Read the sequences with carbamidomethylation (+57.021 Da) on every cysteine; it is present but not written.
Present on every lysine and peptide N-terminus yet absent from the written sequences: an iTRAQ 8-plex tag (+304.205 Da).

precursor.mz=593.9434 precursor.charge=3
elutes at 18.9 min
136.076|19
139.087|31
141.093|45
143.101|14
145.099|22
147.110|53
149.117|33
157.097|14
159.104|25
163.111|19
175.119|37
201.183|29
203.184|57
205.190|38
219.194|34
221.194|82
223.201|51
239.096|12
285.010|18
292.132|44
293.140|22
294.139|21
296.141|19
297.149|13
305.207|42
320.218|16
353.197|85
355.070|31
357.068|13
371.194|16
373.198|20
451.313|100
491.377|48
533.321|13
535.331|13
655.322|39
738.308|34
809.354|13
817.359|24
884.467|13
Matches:
- SCEQCRPGYYR, 55%
- anything else, 45%
Precursor neutral mass: 1778.808 Da
Marked peaks:
136.076: immonium Y
175.119: y1
655.322: y5

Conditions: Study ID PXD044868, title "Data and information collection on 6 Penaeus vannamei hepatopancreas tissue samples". Species of origin: Penaeus vannamei. Conditions of this sample: material: hepatopancreas; treatment: white spot syndrome virus infection; time: 12 h post infection. Enzyme: trypsin. The instrument used was Q Exactive HF.